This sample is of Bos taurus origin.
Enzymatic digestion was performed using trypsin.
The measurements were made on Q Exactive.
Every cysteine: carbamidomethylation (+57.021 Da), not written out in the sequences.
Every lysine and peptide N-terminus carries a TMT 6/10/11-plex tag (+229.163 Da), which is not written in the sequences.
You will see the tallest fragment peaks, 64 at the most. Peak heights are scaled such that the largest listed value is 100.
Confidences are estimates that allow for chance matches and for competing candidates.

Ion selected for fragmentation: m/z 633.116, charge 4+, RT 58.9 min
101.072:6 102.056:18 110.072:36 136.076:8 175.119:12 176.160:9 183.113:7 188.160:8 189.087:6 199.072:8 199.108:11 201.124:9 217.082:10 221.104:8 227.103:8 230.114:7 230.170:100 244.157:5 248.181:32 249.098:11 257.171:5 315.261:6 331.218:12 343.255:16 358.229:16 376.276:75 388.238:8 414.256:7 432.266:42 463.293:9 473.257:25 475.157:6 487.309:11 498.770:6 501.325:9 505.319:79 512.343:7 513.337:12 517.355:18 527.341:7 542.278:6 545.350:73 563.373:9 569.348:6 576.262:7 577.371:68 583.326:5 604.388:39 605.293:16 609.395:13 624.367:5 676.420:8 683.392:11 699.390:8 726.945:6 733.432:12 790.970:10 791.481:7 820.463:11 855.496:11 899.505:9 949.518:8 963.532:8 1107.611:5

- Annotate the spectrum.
  376.276 = y1, 505.319 = y2, 604.388 = y3, 733.432 = y4, 820.463 = y5, 331.218 = b1, 432.266 = b2, 545.350 = b3, 577.371 = b7^2, 676.420 = b9^2, 726.945 = b10^2, 790.970 = b11^2, 855.496 = b12^2, 963.532 = b14^2, 487.309 = y2-18, 244.157 = y2-18^2, 414.256 = b2-18, 527.341 = b3-18, 517.355 = a3, 189.087 = ES-28 internal, 199.072 = ES-18 internal, 199.108 = PT internal, 217.082 = ES internal, 230.114 = TQ internal, 512.343 = PGK internal, 609.395 = PPGK internal, 101.072 = Imm-Q, 102.056 = Imm-E, 230.170 = cleaved tag

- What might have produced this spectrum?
  TTIPPGKPTTQESEVEK
Match probability: 99%

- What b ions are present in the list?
  b1, b2, b3, b7, b9, b10, b11, b12 and b14.

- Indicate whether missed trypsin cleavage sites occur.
  None present.